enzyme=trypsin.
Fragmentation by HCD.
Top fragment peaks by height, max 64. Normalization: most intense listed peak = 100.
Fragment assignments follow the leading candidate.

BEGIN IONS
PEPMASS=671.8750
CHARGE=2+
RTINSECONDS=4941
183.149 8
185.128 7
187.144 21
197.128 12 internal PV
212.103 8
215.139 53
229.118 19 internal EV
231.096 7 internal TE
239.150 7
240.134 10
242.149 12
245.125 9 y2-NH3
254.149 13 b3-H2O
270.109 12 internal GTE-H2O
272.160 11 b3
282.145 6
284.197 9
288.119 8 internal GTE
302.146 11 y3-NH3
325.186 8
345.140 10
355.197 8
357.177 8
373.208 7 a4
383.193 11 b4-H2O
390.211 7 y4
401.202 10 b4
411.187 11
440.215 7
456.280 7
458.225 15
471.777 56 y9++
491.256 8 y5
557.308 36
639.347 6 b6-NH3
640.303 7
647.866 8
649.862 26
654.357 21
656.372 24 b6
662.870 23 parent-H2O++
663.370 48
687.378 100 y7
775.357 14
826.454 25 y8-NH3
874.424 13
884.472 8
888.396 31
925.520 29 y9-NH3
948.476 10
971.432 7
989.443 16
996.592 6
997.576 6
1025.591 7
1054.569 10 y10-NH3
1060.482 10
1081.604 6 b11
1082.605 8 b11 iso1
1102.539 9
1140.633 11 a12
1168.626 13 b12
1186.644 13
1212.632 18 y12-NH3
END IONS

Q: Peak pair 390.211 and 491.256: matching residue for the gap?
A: Subtraction gives 101.045, which matches the residue mass of threonine (T) (101.048).

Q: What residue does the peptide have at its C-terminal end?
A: R, arginine.

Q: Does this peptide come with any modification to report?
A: No, none.

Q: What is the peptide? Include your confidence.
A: LGTEVRPVTAGSR
Estimated probability: 99%